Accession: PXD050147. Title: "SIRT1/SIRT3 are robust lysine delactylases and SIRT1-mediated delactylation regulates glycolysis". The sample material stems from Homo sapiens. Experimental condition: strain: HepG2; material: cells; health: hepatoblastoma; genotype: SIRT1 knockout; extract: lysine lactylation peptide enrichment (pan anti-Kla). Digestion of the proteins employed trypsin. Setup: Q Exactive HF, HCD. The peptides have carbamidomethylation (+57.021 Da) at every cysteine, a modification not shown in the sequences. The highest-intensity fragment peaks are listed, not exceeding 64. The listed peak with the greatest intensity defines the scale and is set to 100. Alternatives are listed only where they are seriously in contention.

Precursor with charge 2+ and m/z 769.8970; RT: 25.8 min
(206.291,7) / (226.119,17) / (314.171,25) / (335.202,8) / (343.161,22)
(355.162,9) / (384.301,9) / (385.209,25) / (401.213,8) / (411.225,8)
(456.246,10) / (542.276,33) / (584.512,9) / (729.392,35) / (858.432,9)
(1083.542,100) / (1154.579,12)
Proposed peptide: AIEAAPQEPEQK[Lactyl]R (40%)
Annotated peaks: y5 729.392; y6 858.432; y8 1083.542; y8++ 542.276; y9 1154.579; b3 314.171; b4 385.209; b5 456.246; internal-PQ 226.119; internal-PQE 355.162